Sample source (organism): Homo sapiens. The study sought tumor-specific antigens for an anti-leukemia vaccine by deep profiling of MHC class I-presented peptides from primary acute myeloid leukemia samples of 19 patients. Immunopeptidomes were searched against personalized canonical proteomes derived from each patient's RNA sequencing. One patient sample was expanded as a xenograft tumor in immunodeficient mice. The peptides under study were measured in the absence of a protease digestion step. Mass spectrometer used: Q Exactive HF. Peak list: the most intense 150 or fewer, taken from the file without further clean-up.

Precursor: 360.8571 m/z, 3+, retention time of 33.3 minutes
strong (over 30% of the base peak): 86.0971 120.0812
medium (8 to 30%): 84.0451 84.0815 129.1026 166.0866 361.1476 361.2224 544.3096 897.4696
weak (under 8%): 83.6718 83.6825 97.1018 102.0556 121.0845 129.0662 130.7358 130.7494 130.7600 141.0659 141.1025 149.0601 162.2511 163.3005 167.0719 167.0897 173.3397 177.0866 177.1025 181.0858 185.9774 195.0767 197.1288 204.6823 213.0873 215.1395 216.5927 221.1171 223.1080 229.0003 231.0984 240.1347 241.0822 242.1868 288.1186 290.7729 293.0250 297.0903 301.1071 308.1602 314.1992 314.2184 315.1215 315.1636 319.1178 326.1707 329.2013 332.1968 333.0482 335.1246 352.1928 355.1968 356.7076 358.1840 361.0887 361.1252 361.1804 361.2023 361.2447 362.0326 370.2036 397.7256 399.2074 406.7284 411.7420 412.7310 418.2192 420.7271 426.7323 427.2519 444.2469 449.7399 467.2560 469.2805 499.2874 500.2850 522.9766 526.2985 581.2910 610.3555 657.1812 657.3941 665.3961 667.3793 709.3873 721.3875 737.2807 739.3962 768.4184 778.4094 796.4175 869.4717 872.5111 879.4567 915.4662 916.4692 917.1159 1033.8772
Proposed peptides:
1. EEIKKETGF (very high, 99%)
Modifications: none | Precursor error: -0.4 ppm | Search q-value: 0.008 | Protein: Calcineurin B homologous protein 1 (CHP1, Q99653) | Location: 15-23 | Measured neutral mass: 1079.549 Da | Order taken from the database: K5-T7
Assignments: imm E-H2O 84.0451 | imm K-NH3 84.0815 | imm L/I 86.0971 | a1 102.0556 | imm F 120.0812 | imm F+i 121.0845 | y1 166.0866 | y1+i 167.0897 | y2 223.1080 | a2 231.0984 | b2-H2O 241.0822 | IK internal 242.1868 | ETG internal 288.1186 | y6^2 355.1968 | b6-H2O^2 370.2036 | y7^2 411.7420 | b7-H2O^2 420.7271 | y8-H2O^2 467.2560 | y5 581.2910 | b5-H2O 610.3555 | y6 709.3873 | b6-H2O 739.3962 | b8-H2O 897.4696 | b8 915.4662 | b8+i 916.4692